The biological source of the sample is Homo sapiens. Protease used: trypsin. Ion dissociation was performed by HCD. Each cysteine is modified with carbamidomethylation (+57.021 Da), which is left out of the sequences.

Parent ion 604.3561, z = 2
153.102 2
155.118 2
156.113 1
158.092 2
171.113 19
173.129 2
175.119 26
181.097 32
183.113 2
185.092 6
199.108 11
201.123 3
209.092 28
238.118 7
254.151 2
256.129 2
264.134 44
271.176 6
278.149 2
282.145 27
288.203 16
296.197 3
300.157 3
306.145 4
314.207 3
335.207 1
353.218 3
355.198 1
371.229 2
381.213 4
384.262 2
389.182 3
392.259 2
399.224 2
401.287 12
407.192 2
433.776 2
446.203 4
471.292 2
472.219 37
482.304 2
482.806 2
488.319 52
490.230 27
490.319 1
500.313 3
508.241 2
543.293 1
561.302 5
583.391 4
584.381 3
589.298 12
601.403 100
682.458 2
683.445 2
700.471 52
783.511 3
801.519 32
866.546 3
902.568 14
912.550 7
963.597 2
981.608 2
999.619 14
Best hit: [Gln->pyro-Glu]-QPPTTVLSLLR
Estimated probability: 0.99
Modifications: cyclisation to pyroglutamate on the N-terminus | Chemical formula: C55H94N14O16 | Monoisotopic mass: 1206.6972 Da | Precursor mass error: +0.4 ppm | Share of listed intensity explained: 79% | Protein: Methyl-CpG-binding domain protein 5 (MBD5, Q9P267) | Location: 661-671 | Protein's organism: Homo sapiens | Observed mass: 1206.698 Da
Fragment ions: {"y1-NH3": 158.092, "internal-PT-CO": 171.113, "internal-TV-CO": 173.129, "y1": 175.119, "a2": 181.097, "internal-TV-H2O": 183.113, "internal-PT": 199.108, "internal-TV": 201.123, "b2": 209.092, "y2-NH3": 271.176, "a3": 278.149, "internal-PTT-H2O": 282.145, "y2": 288.203, "internal-TVL-H2O": 296.197, "internal-PTT": 300.157, "b3": 306.145, "internal-TVL": 314.207, "y3-NH3": 384.262, "b4-H2O": 389.182, "y7-H2O²⁺": 392.259, "internal-PTTV": 399.224, "y3": 401.287, "b4": 407.192, "y4-NH3": 471.292, "y4": 488.319, "b5-H2O": 490.230, "y9²⁺": 500.313, "b5": 508.241, "y5-H2O": 583.391, "y5-NH3": 584.381, "b6-H2O": 589.298, "y5": 601.403, "y6-H2O": 682.458, "y6-NH3": 683.445, "y6": 700.471, "y7-H2O": 783.511, "y7": 801.519, "y8": 902.568, "y9-H2O": 981.608, "y9": 999.619}